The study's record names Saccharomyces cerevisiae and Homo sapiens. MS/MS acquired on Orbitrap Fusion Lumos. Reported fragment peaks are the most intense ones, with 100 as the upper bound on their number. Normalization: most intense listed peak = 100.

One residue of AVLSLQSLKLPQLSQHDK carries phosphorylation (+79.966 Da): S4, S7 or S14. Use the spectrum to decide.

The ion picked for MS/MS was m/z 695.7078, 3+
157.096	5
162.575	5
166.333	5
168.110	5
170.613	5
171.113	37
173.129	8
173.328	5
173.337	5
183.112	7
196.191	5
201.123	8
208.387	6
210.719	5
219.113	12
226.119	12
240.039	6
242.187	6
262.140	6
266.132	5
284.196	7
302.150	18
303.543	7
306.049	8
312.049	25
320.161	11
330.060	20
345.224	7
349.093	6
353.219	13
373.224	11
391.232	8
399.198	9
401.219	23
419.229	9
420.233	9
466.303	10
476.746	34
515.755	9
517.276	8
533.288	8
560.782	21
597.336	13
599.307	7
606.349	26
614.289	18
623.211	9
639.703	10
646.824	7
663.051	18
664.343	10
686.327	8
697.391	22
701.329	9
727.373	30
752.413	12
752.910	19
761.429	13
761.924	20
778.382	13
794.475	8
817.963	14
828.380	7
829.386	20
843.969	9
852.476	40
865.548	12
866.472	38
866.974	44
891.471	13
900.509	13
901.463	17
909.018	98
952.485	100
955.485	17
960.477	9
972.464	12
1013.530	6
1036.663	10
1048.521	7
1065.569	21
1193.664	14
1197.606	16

The observation of y12(2+) at 697.391, y13(2+) at 761.429 and y14(2+) at 817.963 is consistent with S4 and inconsistent with S7. The fragment evidence, y8(2+) at 476.746, y6 at 727.373 and y8 at 952.485, agrees with S4 but not with S14. The site turns out to be S4: AVLS(ph)LQSLKLPQLSQHDK.

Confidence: secure, 98%
Assignments: 171.113 -> b2 | 173.129 -> internal-SL-CO | 183.112 -> internal-SL-H2O | 201.123 -> internal-SL | 226.119 -> internal-PQ | 242.187 -> internal-LK | 262.140 -> y2 | 284.196 -> b3 | 353.219 -> b4-H3PO4 | 399.198 -> y3 | 466.303 -> b5-H3PO4 | 476.746 -> y8(2+) | 533.288 -> y9(2+) | 597.336 -> y10(2+) | 614.289 -> y5 | 663.051 -> p-H3PO4(3+) | 697.391 -> y12(2+) | 727.373 -> y6 | 752.413 -> y13-H2O(2+) | 752.910 -> y13-NH3(2+) | 761.429 -> y13(2+) | 761.924 -> y13(2+) 13C | 794.475 -> b8-H3PO4 | 817.963 -> y14(2+) | 843.969 -> b15(2+) | 852.476 -> y15-H3PO4(2+) | 901.463 -> y15(2+) | 909.018 -> y16-H3PO4(2+) | 952.485 -> y8 | 1065.569 -> y9 | 1193.664 -> y10